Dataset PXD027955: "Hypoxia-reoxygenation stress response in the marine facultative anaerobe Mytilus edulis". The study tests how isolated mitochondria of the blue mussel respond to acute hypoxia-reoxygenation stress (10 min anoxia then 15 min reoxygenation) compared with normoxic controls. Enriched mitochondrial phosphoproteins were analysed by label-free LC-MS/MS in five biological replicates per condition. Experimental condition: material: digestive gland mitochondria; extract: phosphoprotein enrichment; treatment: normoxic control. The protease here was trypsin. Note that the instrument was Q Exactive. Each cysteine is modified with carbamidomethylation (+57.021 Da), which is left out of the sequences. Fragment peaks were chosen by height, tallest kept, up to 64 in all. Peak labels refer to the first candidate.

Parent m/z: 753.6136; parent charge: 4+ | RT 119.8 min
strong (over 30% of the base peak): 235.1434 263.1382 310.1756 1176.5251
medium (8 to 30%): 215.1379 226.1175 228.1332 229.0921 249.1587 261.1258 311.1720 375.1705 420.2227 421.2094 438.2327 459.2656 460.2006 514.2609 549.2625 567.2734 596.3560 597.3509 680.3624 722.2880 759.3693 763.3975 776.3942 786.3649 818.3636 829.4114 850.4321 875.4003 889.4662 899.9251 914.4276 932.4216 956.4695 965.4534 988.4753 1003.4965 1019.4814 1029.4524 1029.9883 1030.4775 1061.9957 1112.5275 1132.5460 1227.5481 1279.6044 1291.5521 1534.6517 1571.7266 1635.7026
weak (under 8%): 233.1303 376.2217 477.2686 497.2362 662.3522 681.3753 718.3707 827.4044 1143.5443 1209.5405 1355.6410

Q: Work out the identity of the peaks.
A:
- y2 +YK, 310.1756
- y3 +Q, 438.2327
- y4 +E, 567.2734
- y5 +L, 680.3624
- y6 +M(+15.99), 827.4044
- y7 +S, 914.4276
- y8 +D, 1029.4524
- y9 +F, 1176.5251
- y10 +D, 1291.5521
- y12 +DK, 1534.6517
- y13 +T, 1635.7026
- y13^2, 818.3636
- y16^2 +LNI, 988.4753
- y17^2 +M(+15.99), 1061.9957
- b2 +VY, 263.1382
- b3 +L, 376.2217
- b4 +T, 477.2686
- b6 +AN, 662.3522
- b7 +N, 776.3942
- b8 +L, 889.4662
- y3-18, 420.2227
- y3-17, 421.2094
- y4-18, 549.2625
- y6-64, 763.3975
- y7-64, 850.4321
- y8-64, 965.4534
- y9-64, 1112.5275
- y10-64, 1227.5481
- y11-64, 1355.6410
- y13-64, 1571.7266
- y13-64^2, 786.3649
- y16-64^2, 956.4695
- y17-64^2, 1029.9883
- b4-18, 459.2656
- b7-17, 759.3693
- b9-17, 1019.4814
- a2, 235.1434
- internal LT, 215.1379
- internal NL, 228.1332
- internal NN, 229.0921
- internal LM(+15.99)-28, 233.1303
- internal LM(+15.99), 261.1258
- internal NLM(+15.99), 375.1705
- internal TDKD, 460.2006

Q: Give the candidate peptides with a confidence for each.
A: VYLTANNLM(+15.99)LNITDKDFDSM(+15.99)LEQYK
How sure: very strong, 99%